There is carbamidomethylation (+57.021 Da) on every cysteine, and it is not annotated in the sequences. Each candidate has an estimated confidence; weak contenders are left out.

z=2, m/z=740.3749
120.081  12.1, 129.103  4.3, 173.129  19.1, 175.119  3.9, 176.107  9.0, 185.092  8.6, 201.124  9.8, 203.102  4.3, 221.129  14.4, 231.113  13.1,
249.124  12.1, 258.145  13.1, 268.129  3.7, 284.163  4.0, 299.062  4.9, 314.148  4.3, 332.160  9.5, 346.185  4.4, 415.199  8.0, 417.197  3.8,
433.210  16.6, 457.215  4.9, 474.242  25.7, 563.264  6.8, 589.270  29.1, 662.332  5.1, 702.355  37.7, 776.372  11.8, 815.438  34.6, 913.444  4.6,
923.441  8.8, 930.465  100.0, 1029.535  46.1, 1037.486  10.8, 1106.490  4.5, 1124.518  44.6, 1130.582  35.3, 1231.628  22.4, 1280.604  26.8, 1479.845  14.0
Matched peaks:
mz,ion
930.465,y(8)
1029.535,y(9)
702.355,y(6)
1130.582,y(10)
815.438,y(7)
589.270,y(5)
474.242,y(4)
1231.628,y(11)
173.129,int TV-28
433.210,b(4)-18
221.129,a(2)
231.113,b(2)-18
249.124,b(2)
120.081,imm. F
201.124,int TV
332.160,b(3)-18
185.092,int TT-18
457.215,y(4)-17
913.444,y(8)-17
346.185,y(3)
203.102,int TT
175.119,y(1)
417.197,int TTVD
Rank 1: FTTTVDLLDQNGR
ID confidence: 99%
Modified residues: none
Calculated monoisotopic mass: 1478.7365 Da
Cleavages seen: 10 of 12
Source protein: Protein argonaute-2-like (LOC113497680, A0A7E5VYF7)
Residues: 347-359
Observed mass: 1478.735 Da

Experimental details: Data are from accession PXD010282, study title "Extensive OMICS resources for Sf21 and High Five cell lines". Organisms in this study: Spodoptera frugiperda and Trichoplusia ni. Sample details: strain: High Five; material: cells; extract: tryptic peptides, high pH reversed-phase prefractionated; method: MaxQuant Andromeda peak list, HCD FTMS. Protease for the digest: trypsin. Where isotope peaks gave a fragment's charge, it was converted to its singly charged m/z.